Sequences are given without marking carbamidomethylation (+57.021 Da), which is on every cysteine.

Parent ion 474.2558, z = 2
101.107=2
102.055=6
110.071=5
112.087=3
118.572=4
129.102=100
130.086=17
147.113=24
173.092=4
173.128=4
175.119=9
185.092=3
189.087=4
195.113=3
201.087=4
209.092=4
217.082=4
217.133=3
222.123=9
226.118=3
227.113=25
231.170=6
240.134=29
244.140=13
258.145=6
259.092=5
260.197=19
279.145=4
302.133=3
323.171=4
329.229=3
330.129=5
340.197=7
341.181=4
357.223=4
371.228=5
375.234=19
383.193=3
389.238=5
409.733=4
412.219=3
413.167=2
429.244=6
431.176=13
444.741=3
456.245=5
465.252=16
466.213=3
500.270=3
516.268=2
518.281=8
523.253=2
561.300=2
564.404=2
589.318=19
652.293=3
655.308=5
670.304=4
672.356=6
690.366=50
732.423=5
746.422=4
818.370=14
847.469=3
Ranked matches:
1. EKTAEEIK, very strong
Modified residues: none | Theoretical neutral mass: 946.4971 Da | Precursor error: -0.1 ppm | Share of listed intensity explained: 61% | Bonds covered: 7 of 7 | Protein match: ATP synthase mitochondrial F1 complex assembly factor 1 (ATPAF1, Q5TC12) | Measured neutral mass: 946.497 Da
What each peak is:
y_1 147.113
y_2 260.197
y_3 389.238
y_4 518.281
y_5 589.318
y_6 690.366
y_7++ 409.733
b_2 258.145
y_1-H2O 129.102
y_1-NH3 130.086
y_3-H2O 371.228
y_4-H2O 500.270
y_6-H2O 672.356
b_2-H2O 240.134
b_3-H2O 341.181
b_4-H2O 412.219
b_6-H2O 670.304
a_1 102.055
p-H2O++ 465.252
internal TAE 302.133
internal AEE 330.129
internal TAEE 431.176
immonium K 101.107

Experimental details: This sample is of Homo sapiens origin. Recorded for this sample: material: right atrium biopsy; clinical group: mitral valve regurgitation; fraction: 3. The enzyme used for digestion was trypsin. Note that the data were acquired on Q Exactive with HCD fragmentation.